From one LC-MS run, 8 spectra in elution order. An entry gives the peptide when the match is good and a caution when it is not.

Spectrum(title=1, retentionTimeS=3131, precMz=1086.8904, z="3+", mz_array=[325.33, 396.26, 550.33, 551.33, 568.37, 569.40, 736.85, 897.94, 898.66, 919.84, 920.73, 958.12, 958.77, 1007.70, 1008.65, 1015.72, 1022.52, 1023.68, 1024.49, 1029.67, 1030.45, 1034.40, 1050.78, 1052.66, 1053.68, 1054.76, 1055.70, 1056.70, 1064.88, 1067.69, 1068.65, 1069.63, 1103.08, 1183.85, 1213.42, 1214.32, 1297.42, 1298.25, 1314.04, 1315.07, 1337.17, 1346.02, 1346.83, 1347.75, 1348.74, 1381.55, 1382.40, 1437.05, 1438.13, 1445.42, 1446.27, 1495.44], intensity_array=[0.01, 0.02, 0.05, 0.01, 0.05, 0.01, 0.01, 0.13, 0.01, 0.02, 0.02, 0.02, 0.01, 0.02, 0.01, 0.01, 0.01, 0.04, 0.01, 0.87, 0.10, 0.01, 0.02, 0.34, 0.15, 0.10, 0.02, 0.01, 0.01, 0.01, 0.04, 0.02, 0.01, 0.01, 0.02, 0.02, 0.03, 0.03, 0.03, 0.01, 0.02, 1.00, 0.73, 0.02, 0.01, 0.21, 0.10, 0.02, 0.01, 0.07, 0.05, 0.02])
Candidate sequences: none found

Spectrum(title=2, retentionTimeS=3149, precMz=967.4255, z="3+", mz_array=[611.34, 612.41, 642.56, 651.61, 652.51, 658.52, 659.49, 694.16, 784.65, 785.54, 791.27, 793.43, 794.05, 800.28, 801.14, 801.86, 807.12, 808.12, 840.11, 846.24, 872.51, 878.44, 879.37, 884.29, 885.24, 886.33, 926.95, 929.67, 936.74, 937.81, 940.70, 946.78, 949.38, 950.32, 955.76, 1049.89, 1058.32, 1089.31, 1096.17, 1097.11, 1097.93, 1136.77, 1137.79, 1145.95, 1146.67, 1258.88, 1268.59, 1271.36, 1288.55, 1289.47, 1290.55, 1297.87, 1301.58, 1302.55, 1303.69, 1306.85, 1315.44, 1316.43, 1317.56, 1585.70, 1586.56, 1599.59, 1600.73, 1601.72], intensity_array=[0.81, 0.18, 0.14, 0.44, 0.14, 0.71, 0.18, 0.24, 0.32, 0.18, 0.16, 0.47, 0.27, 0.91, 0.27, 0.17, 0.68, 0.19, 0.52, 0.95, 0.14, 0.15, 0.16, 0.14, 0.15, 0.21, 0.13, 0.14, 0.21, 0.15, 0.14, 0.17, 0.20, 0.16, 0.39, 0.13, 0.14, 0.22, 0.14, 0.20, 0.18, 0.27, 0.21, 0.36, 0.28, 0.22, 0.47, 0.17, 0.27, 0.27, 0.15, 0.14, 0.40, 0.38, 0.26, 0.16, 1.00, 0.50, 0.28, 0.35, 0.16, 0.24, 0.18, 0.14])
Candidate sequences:
1. SYDPSC[+57.0215]PGHWTPEAPSSGTTC[+71.0371]PELPR [0.40]
Explained peaks: 611.34: y5; 612.41: y5 M+1; 658.52: y12 2+; 694.16: y13 2+; 784.65: y21 3+ or b14-H2O 2+; 793.43: b14 2+; 807.12: y15 2+; 884.29: y24 3+; 885.24: b16 2+; 886.33: y7; 1058.32: b20 2+; 1096.17: y20 2+; 1145.95: b21 2+; 1288.55: b11; 1289.47: b11 M+1; 1315.44: y12 or b24 2+; 1585.70: b14; 1586.56: b14 M+1

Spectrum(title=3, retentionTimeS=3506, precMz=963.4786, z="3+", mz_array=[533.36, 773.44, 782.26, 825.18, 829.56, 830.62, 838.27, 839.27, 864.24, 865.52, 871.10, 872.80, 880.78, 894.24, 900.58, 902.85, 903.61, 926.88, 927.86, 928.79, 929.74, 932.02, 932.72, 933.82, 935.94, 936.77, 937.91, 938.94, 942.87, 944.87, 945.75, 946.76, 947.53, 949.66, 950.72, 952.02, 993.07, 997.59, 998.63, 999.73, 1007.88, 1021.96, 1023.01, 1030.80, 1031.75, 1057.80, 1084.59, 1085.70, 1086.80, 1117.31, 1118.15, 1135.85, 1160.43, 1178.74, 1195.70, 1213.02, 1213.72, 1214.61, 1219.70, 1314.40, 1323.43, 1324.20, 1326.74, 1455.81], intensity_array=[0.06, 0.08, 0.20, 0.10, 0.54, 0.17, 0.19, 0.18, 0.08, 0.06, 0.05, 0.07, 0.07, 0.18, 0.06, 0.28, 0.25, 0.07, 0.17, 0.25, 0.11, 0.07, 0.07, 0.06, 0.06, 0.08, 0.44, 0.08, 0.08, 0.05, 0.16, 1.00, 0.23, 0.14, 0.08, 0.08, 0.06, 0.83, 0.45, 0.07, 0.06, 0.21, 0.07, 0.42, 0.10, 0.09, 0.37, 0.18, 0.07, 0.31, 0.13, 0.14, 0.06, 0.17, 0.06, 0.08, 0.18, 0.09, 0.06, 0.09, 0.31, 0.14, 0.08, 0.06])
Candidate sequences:
1. MQVHIQNDGPVTIELESPAPGAASSDPK [0.90]
Formula: C123H198N34O44S
Intensity explained: 56%
Explained peaks: 533.36: y5; 782.26: b14 2+; 829.56: y9; 830.62: y9 M+1; 894.24: b16-H2O 2+; 900.58: y10; 902.85: b16 2+; 946.76: b17 2+; 949.66: b8-NH3; 950.72: b8-NH3 M+1; 997.59: y11; 998.63: y11 M+1; 1030.80: b19 2+; 1084.59: y12; 1085.70: y12 M+1; 1178.74: b23 2+; 1195.70: y13-H2O; 1213.72: y13; 1214.61: y13 M+1; 1219.70: b11; 1314.40: b26-H2O 2+; 1323.43: b26 2+; 1326.74: y14; 1455.81: y15

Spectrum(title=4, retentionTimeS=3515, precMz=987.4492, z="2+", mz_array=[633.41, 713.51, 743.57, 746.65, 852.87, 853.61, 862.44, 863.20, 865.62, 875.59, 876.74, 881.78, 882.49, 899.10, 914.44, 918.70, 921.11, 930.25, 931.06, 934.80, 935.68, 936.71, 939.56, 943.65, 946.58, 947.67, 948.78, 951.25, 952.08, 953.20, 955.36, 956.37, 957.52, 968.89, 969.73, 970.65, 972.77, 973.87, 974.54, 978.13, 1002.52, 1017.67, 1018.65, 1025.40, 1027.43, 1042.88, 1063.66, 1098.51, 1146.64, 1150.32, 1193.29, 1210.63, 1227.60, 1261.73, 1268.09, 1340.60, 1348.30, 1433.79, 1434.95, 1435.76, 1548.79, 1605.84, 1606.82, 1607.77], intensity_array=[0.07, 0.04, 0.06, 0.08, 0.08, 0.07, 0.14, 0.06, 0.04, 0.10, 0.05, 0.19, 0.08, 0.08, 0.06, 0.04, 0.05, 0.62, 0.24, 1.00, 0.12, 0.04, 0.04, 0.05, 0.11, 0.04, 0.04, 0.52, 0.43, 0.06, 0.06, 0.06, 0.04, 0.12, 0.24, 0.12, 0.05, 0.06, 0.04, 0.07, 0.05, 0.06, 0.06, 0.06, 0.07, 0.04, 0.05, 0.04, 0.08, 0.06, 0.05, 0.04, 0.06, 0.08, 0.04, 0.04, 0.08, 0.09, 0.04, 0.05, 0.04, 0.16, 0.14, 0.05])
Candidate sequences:
1. NPGVGN[+0.9840]GDDEAAELMQQVK isolated at M+1 [0.90]
Formula: C80H129N23O33S
Intensity explained: 35%
Explained peaks: 633.41: y5; 746.65: y6; 852.87: y16 2+; 875.59: y7; 876.74: y7 M+1; 881.78: y17 2+; 930.25: y18 2+; 946.58: y8; 947.67: y8 M+1; 956.37: b10; 957.52: b10 M+1; 978.13: parent-H2O 2+; 1017.67: y9; 1027.43: b11; 1098.51: b12; 1146.64: y10; 1210.63: b13-NH3; 1227.60: b13; 1261.73: y11; 1340.60: b14; 1433.79: y13; 1434.95: y13 M+1; 1548.79: y14; 1605.84: y15; 1606.82: y15 M+1

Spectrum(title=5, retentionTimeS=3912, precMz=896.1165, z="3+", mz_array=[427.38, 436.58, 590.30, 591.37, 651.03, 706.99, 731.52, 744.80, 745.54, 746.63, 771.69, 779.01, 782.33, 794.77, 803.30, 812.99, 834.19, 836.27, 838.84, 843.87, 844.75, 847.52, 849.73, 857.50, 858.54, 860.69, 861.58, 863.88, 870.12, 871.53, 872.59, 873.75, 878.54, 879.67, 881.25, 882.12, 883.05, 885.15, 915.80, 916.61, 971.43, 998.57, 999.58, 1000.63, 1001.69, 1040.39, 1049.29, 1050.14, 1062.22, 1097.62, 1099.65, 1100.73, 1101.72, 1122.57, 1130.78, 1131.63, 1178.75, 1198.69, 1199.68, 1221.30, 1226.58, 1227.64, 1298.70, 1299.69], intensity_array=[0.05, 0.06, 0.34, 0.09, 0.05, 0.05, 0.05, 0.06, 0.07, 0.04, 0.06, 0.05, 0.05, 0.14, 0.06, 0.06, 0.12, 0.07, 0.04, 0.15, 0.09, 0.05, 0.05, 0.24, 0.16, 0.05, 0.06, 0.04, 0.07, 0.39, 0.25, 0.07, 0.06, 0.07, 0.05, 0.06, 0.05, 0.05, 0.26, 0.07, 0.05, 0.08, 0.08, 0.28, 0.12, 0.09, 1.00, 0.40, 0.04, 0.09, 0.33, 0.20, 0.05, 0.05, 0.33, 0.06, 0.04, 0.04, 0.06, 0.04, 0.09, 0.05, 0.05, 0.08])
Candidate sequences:
1. VQAQYPGIC[+57.0215]INN[+0.9840]EVVEPSAEQIVK [0.55]
2. VQAQYPGIC[+57.0215]IN[+0.9840]NEVVEPSAEQIVK [0.25]
The peaks do not settle the modification site.
Explained peaks, assuming the first: 590.30: b5; 591.37: b5 M+1; 779.01: y14 2+; 794.77: b14 2+; 843.87: b15 2+; 857.50: b8; 858.54: b8 M+1; 871.53: y8; 872.59: y8 M+1; 915.80: y16 2+; 999.58: b9-H2O; 1049.29: y19 2+; 1099.65: y10; 1130.78: y20 2+; 1198.69: y11; 1226.58: b11-H2O

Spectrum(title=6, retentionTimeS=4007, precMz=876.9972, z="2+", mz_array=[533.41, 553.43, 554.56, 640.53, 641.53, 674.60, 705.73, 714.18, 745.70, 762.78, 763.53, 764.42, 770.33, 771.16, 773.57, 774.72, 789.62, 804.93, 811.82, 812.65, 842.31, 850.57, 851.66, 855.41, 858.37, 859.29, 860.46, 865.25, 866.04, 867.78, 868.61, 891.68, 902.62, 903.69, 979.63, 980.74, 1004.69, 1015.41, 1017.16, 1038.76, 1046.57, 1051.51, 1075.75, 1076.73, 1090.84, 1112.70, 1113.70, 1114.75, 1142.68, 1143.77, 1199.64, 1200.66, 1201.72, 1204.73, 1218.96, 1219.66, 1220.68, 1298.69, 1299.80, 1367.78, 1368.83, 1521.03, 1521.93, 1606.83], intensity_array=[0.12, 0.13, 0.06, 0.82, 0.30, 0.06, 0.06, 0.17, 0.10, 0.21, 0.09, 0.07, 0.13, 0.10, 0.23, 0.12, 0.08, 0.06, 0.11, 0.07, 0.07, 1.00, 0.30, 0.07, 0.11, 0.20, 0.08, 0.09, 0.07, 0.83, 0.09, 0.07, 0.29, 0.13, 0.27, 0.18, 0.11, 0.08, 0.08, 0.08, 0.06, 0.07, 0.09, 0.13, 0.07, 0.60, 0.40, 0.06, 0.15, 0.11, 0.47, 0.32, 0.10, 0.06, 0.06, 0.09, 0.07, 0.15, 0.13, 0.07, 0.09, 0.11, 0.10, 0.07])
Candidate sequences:
1. VLIQ[+0.9840]VGYEPLPPTIGR [0.80]
2. VLIQVGYEPLPPTIGR isolated at M+1 [0.10]
Explained peaks, assuming the first: 640.53: y6; 641.53: y6 M+1; 850.57: y8; 851.66: y8 M+1; 867.78: parent-H2O 2+; 979.63: y9; 980.74: y9 M+1; 1142.68: y10; 1143.77: y10 M+1; 1199.64: y11; 1200.66: y11 M+1; 1298.69: y12; 1299.80: y12 M+1

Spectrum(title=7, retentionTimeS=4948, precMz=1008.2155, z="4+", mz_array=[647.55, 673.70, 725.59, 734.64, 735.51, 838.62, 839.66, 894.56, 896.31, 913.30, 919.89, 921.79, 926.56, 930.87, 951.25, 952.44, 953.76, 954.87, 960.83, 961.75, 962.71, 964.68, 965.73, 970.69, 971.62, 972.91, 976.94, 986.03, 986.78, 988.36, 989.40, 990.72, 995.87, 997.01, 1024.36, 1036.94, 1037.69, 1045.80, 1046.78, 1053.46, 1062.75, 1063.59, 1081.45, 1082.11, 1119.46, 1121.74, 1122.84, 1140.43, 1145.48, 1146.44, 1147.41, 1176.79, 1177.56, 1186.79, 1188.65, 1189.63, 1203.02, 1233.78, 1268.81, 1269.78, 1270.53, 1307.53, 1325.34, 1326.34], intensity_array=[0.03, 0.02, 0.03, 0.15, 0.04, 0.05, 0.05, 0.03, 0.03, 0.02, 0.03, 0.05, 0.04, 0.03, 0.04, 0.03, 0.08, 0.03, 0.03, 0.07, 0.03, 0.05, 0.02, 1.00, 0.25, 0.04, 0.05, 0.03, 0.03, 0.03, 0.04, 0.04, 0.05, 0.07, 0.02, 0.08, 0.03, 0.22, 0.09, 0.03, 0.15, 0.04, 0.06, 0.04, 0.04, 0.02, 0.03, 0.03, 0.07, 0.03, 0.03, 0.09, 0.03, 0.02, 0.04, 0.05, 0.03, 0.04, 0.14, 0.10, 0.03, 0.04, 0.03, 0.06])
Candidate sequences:
1. DNLHQIDAVDGPAAFLDILAPPYDPEDGRDC[+57.0215]HYYR isolated at M+1 [0.20]
2. DNLHQIDAVDGPAAFLDILAPPYDPEDGR[+0.9840]DC[+57.0215]HYYR [0.10]
3. DN[+0.9840]LHQIDAVDGPAAFLDILAPPYDPEDGRDC[+57.0215]HYYR [0.10]
Explained peaks, assuming the first: 734.64: y11 2+; 913.30: y6; 953.76: b18 2+; 1045.80: b20 2+; 1062.75: y17 2+; 1176.79: y19 2+

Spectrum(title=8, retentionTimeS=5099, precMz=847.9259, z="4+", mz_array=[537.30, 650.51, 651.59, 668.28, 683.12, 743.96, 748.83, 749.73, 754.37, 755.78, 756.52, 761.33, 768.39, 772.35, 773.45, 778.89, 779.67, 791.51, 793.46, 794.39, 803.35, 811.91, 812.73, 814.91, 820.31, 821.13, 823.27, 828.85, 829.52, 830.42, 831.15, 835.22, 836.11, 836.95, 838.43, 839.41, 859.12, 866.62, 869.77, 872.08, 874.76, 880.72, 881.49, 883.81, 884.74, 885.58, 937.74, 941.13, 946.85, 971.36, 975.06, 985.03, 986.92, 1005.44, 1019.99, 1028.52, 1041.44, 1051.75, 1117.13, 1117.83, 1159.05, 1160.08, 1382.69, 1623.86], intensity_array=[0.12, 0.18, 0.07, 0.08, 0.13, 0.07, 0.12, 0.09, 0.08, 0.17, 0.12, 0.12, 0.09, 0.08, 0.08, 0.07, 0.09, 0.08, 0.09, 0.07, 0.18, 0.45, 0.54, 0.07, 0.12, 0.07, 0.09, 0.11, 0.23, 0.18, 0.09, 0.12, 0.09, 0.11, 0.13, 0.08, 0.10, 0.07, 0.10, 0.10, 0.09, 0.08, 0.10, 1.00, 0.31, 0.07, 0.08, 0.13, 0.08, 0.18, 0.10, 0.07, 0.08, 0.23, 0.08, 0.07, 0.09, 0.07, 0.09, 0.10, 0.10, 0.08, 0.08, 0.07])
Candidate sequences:
1. LMQDDLHIVDSLELPTADPQYLTELAQYR isolated at M+1 [0.45]
2. LMQDDLHIVDSLELPTADPQ[+0.9840]YLTELAQYR [0.20]
3. LMQ[+0.9840]DDLHIVDSLELPTADPQYLTELAQYR [0.15]
Explained peaks, assuming the first: 537.30: y4; 650.51: y5; 651.59: y5 M+1; 748.83: y12 2+; 761.33: y6-H2O; 811.91: b14 2+; 835.22: y14 2+; 883.81: y15 2+; 946.85: b17 2+

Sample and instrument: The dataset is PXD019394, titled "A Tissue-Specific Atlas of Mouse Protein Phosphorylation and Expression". Source organism: Mus musculus. Tissue protein extracts separated by SDS-PAGE (65 µg), gel slices digested in-gel with trypsin; phosphopeptides enriched by SCX fractionation and IMAC; LC-MS/MS on LTQ-Velos-Orbitrap. Recorded for this sample: run type: fraction series; material: brain; extract: whole proteome, in-gel tryptic digest; fraction: 10. Protease for the digest: trypsin. Fragmented using CID. Fragments were measured at unit resolution, so match them within 0.5 m/z.